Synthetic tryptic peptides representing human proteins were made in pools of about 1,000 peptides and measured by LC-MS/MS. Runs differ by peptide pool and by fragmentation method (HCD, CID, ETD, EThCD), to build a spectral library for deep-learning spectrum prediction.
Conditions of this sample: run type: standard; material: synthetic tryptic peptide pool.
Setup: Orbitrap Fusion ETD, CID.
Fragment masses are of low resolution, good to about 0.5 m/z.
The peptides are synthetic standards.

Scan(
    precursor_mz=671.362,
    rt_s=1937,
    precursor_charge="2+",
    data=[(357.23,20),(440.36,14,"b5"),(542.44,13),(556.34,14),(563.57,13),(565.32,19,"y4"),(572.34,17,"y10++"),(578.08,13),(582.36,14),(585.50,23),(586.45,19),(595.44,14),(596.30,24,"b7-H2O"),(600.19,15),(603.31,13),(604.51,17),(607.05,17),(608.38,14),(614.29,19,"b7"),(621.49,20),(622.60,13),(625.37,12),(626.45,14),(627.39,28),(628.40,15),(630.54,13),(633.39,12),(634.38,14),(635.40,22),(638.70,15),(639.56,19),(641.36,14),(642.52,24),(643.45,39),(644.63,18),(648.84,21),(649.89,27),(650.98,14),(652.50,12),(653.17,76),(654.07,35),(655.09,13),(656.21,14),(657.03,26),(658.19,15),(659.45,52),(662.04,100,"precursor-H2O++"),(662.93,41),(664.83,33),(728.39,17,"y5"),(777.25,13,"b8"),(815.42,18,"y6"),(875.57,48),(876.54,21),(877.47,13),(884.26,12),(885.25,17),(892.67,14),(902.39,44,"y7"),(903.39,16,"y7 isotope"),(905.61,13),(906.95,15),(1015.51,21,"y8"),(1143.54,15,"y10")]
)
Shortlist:
1. VVGAISSYYVQR | 99%
Modifications: none
Calculated mass: 1340.7089 Da
Intensity explained: 24%
Bond coverage: 6 of 11
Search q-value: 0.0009
Observed mass: 1340.709 Da
Termini: one end was not made by the enzyme